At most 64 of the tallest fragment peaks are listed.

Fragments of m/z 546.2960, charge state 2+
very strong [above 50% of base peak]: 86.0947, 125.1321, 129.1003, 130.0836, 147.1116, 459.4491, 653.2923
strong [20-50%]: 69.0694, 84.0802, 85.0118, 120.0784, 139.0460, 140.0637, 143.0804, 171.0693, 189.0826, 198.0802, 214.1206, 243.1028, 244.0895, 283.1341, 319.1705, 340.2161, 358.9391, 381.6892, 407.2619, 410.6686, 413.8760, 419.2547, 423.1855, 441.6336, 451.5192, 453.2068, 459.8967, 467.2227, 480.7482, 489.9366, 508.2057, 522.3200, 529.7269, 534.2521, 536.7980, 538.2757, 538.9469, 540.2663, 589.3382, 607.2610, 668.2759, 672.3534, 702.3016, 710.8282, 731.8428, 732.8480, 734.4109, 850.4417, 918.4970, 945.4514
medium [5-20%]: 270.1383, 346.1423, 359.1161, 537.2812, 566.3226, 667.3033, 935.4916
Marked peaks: nothing assigned
Suggested sequence: not identified

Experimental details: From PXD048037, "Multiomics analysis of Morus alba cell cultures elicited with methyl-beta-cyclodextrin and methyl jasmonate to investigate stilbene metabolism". Species of origin: Morus alba. Sample details: material: suspension culture cells; extract: total protein, phenol extraction, tryptic digest. The peptides result from digestion with trypsin. MS instrument: 6550 iFunnel Q-TOF LC/MS | fragmentation: CID.